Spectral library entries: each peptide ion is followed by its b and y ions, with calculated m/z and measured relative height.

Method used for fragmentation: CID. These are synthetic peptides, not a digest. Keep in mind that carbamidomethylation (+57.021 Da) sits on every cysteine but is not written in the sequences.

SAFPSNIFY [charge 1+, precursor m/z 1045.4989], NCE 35
(306.145 1) (b3)
(329.150 1) (y2)
(403.198 1) (b4)
(442.234 1) (y3)
(490.230 1) (b5)
(556.277 1) (y4)
(604.273 6) (b6)
(643.309 1) (y5)
(717.357 76) (b7)
(740.361 100) (y6)
(864.425 63) (b8)
(887.430 39) (y7)
(958.467 1) (y8)

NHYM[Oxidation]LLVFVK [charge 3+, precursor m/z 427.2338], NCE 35
(147.113 2) (y1)
(197.128 1) (y3++)
(208.090 7) (b3++)
(246.181 6) (y2)
(246.663 6) (y4++)
(252.109 1) (b2)
(281.608 8) (b4++)
(303.205 15) (y5++)
(338.150 16) (b5++)
(359.747 4) (y6++)
(393.250 20) (y3)
(394.692 94) (b6++)
(415.172 12) (b3)
(433.264 3) (y7++)
(444.226 15) (b7++)
(492.318 100) (y4)
(514.796 8) (y8++)
(517.760 5) (b8++)
(562.208 14) (b4)
(567.294 4) (b9++)
(583.326 23) (y9++)
(605.402 21) (y5)
(675.292 47) (b5)
(718.486 5) (y6)
(788.376 7) (b6)
(865.522 1) (y7)
(887.444 1) (b7)
(1034.513 1) (b8)

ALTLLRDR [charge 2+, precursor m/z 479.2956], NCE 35
(175.119 48) (y1)
(185.128 7) (b2)
(280.169 1) (y4++)
(286.176 9) (b3)
(290.146 8) (y2)
(334.726 1) (b6++)
(336.711 5) (y5++)
(387.235 22) (y6++)
(392.240 1) (b7++)
(399.260 3) (b4)
(443.777 6) (y7++)
(446.247 2) (y3)
(512.344 1) (b5)
(559.331 4) (y4)
(668.445 7) (b6)
(672.415 3) (y5)
(773.463 5) (y6)
(783.472 100) (b7)
(886.547 1) (y7)

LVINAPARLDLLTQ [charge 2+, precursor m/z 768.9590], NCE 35
(213.160 1) (b2)
(248.124 24) (y2)
(326.244 1) (b3)
(361.208 11) (y3)
(440.287 2) (b4)
(465.274 1) (y8++)
(474.292 5) (y4)
(511.324 15) (b5)
(513.801 1) (y9++)
(532.317 3) (b10++)
(549.319 1) (y10++)
(588.859 15) (b11++)
(589.319 15) (y5)
(606.341 2) (y11++)
(608.377 1) (b6)
(645.401 15) (b12++)
(662.883 22) (y12++)
(679.414 3) (b7)
(695.924 44) (b13++)
(702.403 3) (y6)
(712.417 1) (y13++)
(835.515 6) (b8)
(858.504 5) (y7)
(929.541 1) (y8)
(948.599 9) (b9)
(1026.594 57) (y9)
(1063.626 16) (b10)
(1097.631 10) (y10)
(1176.710 40) (b11)
(1211.674 11) (y11)
(1289.794 100) (b12)
(1324.758 3) (y12)
(1390.842 28) (b13)

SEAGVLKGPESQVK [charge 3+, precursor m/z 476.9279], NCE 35
(147.113 1) (y1)
(217.082 14) (b2)
(231.140 1) (y4++)
(246.181 1) (y2)
(288.119 3) (b3)
(343.198 1) (b7++)
(344.187 1) (y6++)
(345.140 1) (b4)
(371.708 1) (b8++)
(372.698 2) (y7++)
(374.240 1) (y3)
(420.235 1) (b9++)
(436.745 2) (y8++)
(444.209 2) (b5)
(461.272 1) (y4)
(484.756 1) (b10++)
(493.287 10) (y9++)
(528.272 1) (b11++)
(542.822 2) (y10++)
(557.293 1) (b6)
(571.332 14) (y11++)
(590.314 1) (y5)
(592.301 1) (b12++)
(606.851 100) (y12++)
(671.372 1) (y13++)
(685.388 1) (b7)
(687.367 1) (y6)
(742.409 1) (b8)
(744.389 2) (y7)
(839.462 1) (b9)
(872.484 1) (y8)
(985.568 1) (y9)
(1055.537 1) (b11)
(1084.636 1) (y10)

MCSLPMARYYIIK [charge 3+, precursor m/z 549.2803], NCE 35
(187.144 1) (y3++)
(260.197 1) (y2)
(268.676 1) (y4++)
(292.078 14) (b2)
(350.207 1) (y5++)
(373.281 1) (y3)
(379.110 2) (b3)
(428.258 1) (y6++)
(474.217 2) (b8++)
(492.194 1) (b4)
(529.297 1) (y8++)
(536.344 1) (y4)
(555.748 1) (b9++)
(577.823 19) (y9++)
(589.247 1) (b5)
(634.365 6) (y10++)
(637.280 5) (b10++)
(677.881 100) (y11++)
(693.822 2) (b11++)
(699.408 1) (y5)
(720.288 1) (b6)
(750.364 2) (b12++)
(757.897 97) (y12++)
(791.325 1) (b7)
(855.509 1) (y6)
(926.546 1) (y7)
(947.426 1) (b8)
(1057.586 1) (y8)
(1110.489 1) (b9)
(1154.639 1) (y9)
(1267.723 1) (y10)
(1273.553 1) (b10)
(1354.755 1) (y11)
(1386.637 1) (b11)

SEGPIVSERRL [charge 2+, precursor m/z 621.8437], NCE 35
(217.082 1) (b2)
(274.103 1) (b3)
(288.203 2) (y2)
(371.156 1) (b4)
(380.227 1) (y6++)
(436.769 1) (y7++)
(444.304 14) (y3)
(478.246 1) (b9++)
(484.240 2) (b5)
(485.296 3) (y8++)
(513.806 100) (y9++)
(556.296 8) (b10++)
(573.347 1) (y4)
(578.328 1) (y10++)
(583.309 4) (b6)
(660.379 1) (y5)
(670.341 1) (b7)
(759.447 1) (y6)
(799.383 4) (b8)
(872.531 1) (y7)
(955.484 2) (b9)
(969.584 1) (y8)
(1026.605 1) (y9)
(1111.585 1) (b10)
(1155.648 1) (y10)

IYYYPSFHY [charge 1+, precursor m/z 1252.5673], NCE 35
(440.218 4) (b3)
(466.208 5) (y3)
(553.241 4) (y4)
(603.281 2) (b4)
(650.293 100) (y5)
(700.334 2) (b5)
(787.366 1) (b6)
(813.357 32) (y6)
(934.435 10) (b7)
(976.420 27) (y7)
(1071.493 62) (b8)
(1139.483 5) (y8)

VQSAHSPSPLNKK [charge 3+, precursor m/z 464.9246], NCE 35
(138.108 1) (y2++)
(147.113 1) (y1)
(195.129 1) (y3++)
(228.134 9) (b2)
(262.135 1) (b5++)
(275.208 1) (y2)
(300.197 3) (y5++)
(305.651 2) (b6++)
(315.166 1) (b3)
(343.713 1) (y6++)
(354.177 1) (b7++)
(386.203 1) (b4)
(389.251 2) (y3)
(392.240 5) (y7++)
(397.693 2) (b8++)
(435.756 4) (y8++)
(446.220 1) (b9++)
(502.335 1) (y4)
(502.762 1) (b10++)
(504.285 3) (y9++)
(523.262 1) (b5)
(539.804 4) (y10++)
(559.783 1) (b11++)
(583.320 100) (y11++)
(599.388 5) (y5)
(610.294 2) (b6)
(623.831 2) (b12++)
(647.349 14) (y12++)
(686.420 1) (y6)
(707.347 1) (b7)
(783.472 3) (y7)
(794.379 1) (b8)
(870.504 1) (y8)
(891.432 1) (b9)
(1004.516 1) (b10)
(1007.563 1) (y9)
(1118.559 1) (b11)

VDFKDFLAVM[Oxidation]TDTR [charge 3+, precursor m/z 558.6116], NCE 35
(175.119 1) (y1)
(215.103 8) (b2)
(245.637 1) (b4++)
(276.167 38) (y2)
(303.150 1) (b5++)
(320.142 16) (y5++)
(362.171 4) (b3)
(369.676 38) (y6++)
(391.194 20) (y3)
(405.195 23) (y7++)
(433.226 11) (b7++)
(461.737 4) (y8++)
(468.745 26) (b8++)
(490.266 3) (b4)
(492.241 55) (y4)
(518.279 43) (b9++)
(535.271 4) (y9++)
(591.797 34) (b10++)
(592.784 7) (y10++)
(605.293 2) (b5)
(639.277 100) (y5)
(642.321 10) (b11++)
(656.832 3) (y11++)
(699.834 16) (b12++)
(730.366 31) (y12++)
(738.345 25) (y6)
(750.358 4) (b13++)
(752.361 9) (b6)
(787.880 8) (y13++)
(809.382 16) (y7)
(865.445 27) (b7)
(922.466 2) (y8)
(936.483 83) (b8)
(1035.551 17) (b9)
(1069.535 1) (y9)
(1182.586 1) (b10)
(1184.562 1) (y10)
(1283.634 1) (b11)

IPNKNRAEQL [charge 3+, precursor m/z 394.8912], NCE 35
(132.102 4) (y1)
(211.144 1) (b2)
(227.145 1) (b4++)
(260.160 1) (y2)
(284.166 1) (b5++)
(308.674 1) (y5++)
(362.217 1) (b6++)
(365.696 1) (y6++)
(389.203 46) (y3)
(397.735 1) (b7++)
(429.743 1) (y7++)
(453.282 1) (b4)
(462.257 4) (b8++)
(486.765 10) (y8++)
(526.286 49) (b9++)
(535.291 100) (y9++)
(567.325 1) (b5)
(616.341 1) (y5)
(730.384 1) (y6)
(858.479 1) (y7)
(923.506 1) (b8)

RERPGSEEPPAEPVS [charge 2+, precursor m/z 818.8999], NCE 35
(286.151 3) (b2)
(302.171 3) (y3)
(406.704 1) (b7++)
(431.214 1) (y4)
(442.252 8) (b3)
(471.225 6) (b8++)
(502.251 1) (y5)
(519.752 2) (b9++)
(539.305 1) (b4)
(568.278 2) (b10++)
(596.326 2) (b5)
(599.304 4) (y6)
(603.797 15) (b11++)
(668.318 100) (b12++)
(676.328 2) (y13++)
(683.358 10) (b6)
(696.356 82) (y7)
(716.844 8) (b13++)
(766.379 17) (b14++)
(812.401 1) (b7)
(825.399 1) (y8)
(941.444 36) (b8)
(954.441 1) (y9)
(1038.496 1) (b9)
(1041.474 1) (y10)
(1098.495 1) (y11)
(1135.549 1) (b10)
(1195.548 5) (y12)
(1206.586 1) (b11)
(1335.629 1) (b12)
(1351.649 4) (y13)
(1432.682 1) (b13)
(1480.691 1) (y14)

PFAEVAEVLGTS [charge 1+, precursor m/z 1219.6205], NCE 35
(377.203 1) (y4)
(445.208 8) (b4)
(476.271 1) (y5)
(544.277 10) (b5)
(605.314 1) (y6)
(615.314 12) (b6)
(676.351 1) (y7)
(744.356 35) (b7)
(775.420 1) (y8)
(843.425 89) (b8)
(904.462 1) (y9)
(956.509 100) (b9)
(975.499 1) (y10)
(1013.530 47) (b10)
(1114.578 67) (b11)